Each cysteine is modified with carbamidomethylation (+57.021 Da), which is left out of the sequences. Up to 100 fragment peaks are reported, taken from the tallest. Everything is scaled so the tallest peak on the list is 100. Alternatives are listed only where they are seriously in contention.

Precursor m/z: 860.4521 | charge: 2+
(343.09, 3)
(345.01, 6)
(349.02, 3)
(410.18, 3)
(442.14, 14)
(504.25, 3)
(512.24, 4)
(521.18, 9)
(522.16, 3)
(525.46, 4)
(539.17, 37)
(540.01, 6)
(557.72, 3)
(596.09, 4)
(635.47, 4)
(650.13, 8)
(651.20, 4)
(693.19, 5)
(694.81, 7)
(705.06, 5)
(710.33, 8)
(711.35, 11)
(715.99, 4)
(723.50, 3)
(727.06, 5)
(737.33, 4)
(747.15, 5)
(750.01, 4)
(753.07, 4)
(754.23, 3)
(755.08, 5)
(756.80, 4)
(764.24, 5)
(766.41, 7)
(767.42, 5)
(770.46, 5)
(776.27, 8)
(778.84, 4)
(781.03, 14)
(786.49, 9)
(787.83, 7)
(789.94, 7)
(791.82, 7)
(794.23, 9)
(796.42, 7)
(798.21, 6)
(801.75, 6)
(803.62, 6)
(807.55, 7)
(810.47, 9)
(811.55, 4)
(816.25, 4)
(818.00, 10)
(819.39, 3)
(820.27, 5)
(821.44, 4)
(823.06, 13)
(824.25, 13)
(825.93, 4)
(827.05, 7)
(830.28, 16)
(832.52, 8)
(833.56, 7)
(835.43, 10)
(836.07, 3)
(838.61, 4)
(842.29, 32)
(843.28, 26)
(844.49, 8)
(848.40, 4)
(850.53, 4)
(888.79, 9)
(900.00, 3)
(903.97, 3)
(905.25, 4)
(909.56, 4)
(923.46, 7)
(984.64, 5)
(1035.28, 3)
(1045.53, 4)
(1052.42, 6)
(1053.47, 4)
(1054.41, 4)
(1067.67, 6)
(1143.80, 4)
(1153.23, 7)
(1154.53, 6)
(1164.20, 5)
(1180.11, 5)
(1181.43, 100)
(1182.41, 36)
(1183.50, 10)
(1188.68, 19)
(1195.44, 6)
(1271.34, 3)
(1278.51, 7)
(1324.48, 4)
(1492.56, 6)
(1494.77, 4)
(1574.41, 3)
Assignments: 345.01 y3 +PTK; 442.14 y4 +P; 539.17 y5 +P; 1195.44 y11; 1324.48 y12 +E; 1492.56 y14 +PA; 810.47 b8; 923.46 b9 +I; 1052.42 b10 +E; 1181.43 b11 +E; 1278.51 b12 +P; 521.18 y5-H2O; 650.13 y6-H2O; 540.01 y5 iso1; 811.55 b8 iso1; 1053.47 b10 iso1; 1182.41 b11 iso1
Rank 1: RAPAEEVGIEEPPPTK (firm)
Formula: C75H122N20O26 | Theoretical neutral mass: 1718.8839 Da | Error: +3.3 ppm | Backbone bonds with an ion: 9 of 15 | Neutral mass: 1718.890 Da

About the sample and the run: Protease for the digest: trypsin. Fragment ions were generated by CID. Low-resolution MS/MS; allow 0.5 m/z on fragment masses.